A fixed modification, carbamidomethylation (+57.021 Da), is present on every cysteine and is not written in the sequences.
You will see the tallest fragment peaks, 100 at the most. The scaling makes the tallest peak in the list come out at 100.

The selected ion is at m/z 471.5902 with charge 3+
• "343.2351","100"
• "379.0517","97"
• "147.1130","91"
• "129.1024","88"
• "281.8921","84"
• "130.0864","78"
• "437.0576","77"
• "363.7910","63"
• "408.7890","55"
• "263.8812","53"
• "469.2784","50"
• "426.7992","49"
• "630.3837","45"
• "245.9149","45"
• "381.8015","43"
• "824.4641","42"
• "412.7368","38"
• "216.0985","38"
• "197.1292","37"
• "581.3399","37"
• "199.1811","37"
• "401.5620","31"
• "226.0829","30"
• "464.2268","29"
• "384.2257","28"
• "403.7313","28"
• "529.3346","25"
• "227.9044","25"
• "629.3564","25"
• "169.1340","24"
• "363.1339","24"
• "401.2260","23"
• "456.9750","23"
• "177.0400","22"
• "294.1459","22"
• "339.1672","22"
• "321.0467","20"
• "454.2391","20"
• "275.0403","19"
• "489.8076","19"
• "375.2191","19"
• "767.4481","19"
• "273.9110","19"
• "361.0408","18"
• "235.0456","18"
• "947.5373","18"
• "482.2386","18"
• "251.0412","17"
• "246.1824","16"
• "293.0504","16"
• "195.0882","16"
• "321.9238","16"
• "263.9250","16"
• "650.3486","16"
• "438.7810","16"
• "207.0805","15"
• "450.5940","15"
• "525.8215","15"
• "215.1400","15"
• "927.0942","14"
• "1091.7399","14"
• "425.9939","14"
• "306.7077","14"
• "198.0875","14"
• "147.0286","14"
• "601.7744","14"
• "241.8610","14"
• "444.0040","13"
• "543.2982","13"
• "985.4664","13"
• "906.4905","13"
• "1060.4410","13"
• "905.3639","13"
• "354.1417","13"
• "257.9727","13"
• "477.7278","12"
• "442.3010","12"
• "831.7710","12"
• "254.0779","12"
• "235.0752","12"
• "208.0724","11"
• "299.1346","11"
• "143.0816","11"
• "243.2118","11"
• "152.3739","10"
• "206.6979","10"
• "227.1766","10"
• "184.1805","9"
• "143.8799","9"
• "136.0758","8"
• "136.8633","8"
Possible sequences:
1. M[Oxidation]SQLLGHTSVPVK: near certain, 99%
Elemental formula: C61H105N17O19S; Backbone bonds with an ion: 11 of 12; Protein match: Eukaryotic translation initiation factor 3 subunit A (PBANKA_1428700, A0A509AUK4); Residues: 404-416
Annotation: 147.1130: y1, 246.1824: y2, 343.2351: y3, 442.3010: y4, 529.3346: y5, 630.3837: y6, 767.4481: y7, 384.2257: y7 2+, 824.4641: y8, 412.7368: y8 2+, 469.2784: y9 2+, 525.8215: y10 2+, 235.0752: b2, 363.1339: b3, 129.1024: y1-H2O, 130.0864: y1-NH3, 375.2191: y7-H2O 2+, 403.7313: y8-H2O 2+, 581.3399: y11-NH3 2+, 299.1346: b3-CH4SO, 477.7278: b9-NH3 2+, 207.0805: a2

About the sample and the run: The sample originates from Plasmodium berghei ANKA. Experimental condition: strain: ANKA. The digest was prepared with trypsin. Tandem mass spectra were obtained on Orbitrap Fusion Lumos.